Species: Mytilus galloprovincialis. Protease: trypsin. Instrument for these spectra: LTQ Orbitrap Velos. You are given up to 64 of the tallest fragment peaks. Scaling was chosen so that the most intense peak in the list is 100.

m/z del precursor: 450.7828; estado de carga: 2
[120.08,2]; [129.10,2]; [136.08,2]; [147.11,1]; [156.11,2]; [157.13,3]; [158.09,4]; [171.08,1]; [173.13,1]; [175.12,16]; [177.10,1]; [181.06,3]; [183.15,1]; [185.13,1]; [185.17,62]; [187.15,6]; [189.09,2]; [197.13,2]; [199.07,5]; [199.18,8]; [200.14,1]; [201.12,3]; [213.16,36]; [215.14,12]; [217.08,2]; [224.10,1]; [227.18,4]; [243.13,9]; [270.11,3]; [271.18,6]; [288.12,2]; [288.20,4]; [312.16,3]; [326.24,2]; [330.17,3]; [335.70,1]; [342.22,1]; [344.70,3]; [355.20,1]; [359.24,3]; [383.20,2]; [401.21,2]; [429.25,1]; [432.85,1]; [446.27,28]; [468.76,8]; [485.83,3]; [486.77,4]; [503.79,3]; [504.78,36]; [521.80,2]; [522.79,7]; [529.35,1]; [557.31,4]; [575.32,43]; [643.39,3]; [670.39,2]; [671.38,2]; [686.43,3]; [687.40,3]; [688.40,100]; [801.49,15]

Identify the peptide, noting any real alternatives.
VLLESAIR (prob. 99%)

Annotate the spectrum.
688.40 y6
185.17 a2
575.32 y5
213.16 b2
446.27 y4
175.12 y1
801.49 y7
215.14 int LE-CO
243.13 int LE
199.18 int LL-CO
271.18 y2-NH3
199.07 int ES-H2O
227.18 int LL
158.09 y1-NH3
288.20 y2
557.31 y5-H2O
359.24 y3
330.17 int LES
312.16 int LES-H2O
270.11 int ESA-H2O
344.70 y6²⁺
326.24 b3
670.39 y6-H2O
189.09 int ES-CO
217.08 int ES
671.38 y6-NH3
288.12 int ESA
429.25 y4-NH3
335.70 y6-H2O²⁺
342.22 y3-NH3

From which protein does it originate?
Aconitate hydratase (MGAL_10B028179, A0A8B6GTU2), residues 45 to 52.